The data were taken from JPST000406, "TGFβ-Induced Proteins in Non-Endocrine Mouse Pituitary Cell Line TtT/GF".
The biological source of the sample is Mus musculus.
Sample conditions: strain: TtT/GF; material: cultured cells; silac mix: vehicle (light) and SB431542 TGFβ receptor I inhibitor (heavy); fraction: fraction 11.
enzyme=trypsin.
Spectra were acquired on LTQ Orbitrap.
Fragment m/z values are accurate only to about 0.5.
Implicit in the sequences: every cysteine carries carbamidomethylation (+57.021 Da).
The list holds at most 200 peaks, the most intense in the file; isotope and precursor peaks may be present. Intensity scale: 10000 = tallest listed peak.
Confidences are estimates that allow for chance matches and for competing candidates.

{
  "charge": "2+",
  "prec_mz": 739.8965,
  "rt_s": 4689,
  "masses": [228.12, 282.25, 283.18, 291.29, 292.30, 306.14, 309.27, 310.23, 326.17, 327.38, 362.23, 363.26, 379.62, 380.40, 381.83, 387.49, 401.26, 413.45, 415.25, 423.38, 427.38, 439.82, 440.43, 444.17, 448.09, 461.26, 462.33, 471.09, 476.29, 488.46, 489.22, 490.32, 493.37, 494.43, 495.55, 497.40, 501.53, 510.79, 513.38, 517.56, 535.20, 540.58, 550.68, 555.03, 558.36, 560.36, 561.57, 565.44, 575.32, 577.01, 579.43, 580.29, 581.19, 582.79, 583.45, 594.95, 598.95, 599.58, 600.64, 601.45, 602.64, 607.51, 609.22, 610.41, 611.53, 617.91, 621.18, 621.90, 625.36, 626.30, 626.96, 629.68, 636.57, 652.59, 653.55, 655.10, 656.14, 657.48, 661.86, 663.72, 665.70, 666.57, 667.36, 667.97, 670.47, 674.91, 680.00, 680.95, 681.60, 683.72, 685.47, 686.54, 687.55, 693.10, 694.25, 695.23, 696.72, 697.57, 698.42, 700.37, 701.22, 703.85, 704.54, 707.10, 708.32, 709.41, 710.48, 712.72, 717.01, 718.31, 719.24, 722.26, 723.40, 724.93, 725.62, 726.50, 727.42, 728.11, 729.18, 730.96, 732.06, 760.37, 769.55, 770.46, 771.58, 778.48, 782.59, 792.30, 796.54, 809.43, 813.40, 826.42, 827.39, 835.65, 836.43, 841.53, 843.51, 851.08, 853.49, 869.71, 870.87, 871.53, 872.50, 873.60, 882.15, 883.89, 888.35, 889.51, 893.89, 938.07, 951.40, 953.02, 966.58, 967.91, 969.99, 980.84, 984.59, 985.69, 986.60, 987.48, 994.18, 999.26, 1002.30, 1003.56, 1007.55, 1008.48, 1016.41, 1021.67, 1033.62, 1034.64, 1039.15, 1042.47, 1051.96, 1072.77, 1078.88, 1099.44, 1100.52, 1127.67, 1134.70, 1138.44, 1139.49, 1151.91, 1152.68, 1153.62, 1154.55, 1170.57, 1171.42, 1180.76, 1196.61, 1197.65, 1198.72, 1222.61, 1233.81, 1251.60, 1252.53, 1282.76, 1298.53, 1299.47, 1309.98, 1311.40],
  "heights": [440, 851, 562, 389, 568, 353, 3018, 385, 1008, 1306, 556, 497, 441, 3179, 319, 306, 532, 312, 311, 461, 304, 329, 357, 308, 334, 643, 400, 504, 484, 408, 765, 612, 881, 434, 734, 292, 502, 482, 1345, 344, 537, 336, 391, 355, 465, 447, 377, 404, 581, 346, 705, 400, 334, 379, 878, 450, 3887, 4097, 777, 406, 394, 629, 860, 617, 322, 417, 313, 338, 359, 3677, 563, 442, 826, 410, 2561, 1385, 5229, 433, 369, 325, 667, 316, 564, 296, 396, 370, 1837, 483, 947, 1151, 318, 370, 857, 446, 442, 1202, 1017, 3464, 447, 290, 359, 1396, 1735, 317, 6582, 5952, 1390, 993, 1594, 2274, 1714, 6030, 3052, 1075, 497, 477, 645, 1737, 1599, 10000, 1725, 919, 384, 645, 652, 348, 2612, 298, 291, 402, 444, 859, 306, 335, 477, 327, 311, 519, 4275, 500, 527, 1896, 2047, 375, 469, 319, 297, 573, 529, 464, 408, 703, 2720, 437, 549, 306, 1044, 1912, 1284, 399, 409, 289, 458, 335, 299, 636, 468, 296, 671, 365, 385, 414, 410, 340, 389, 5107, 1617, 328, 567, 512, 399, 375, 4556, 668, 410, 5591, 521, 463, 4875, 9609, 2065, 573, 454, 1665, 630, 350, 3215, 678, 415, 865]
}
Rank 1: NIVWIAECIAQR[+6.0201] (0.99)
Precursor mass error: -1.5 ppm
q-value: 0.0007
Protein: V-type proton ATPase subunit d 1 (Atp6v0d1, P51863)
Residues: 328-339
Organism: Mus musculus
Observed mass: 1477.778 Da
Fragment matches: 228.12 b2 | 309.27 y2 | 327.38 b3 | 380.40 y3 | 493.37 y4 | 513.38 b4 | 609.22 b5-NH3 | 626.30 b5 or y10^2+ | 653.55 y5 | 697.57 b6 | 698.42 b6 13C | 730.96 precursor-H2O^2+ | 782.59 y6 | 826.42 b7 | 827.39 b7 13C | 853.49 y7 | 966.58 y8 | 1099.44 b9 | 1100.52 b9 13C | 1152.68 y9 | 1170.57 b10 | 1171.42 b10 13C | 1251.60 y10 | 1252.53 y10 13C | 1298.53 b11 | 1299.47 b11 13C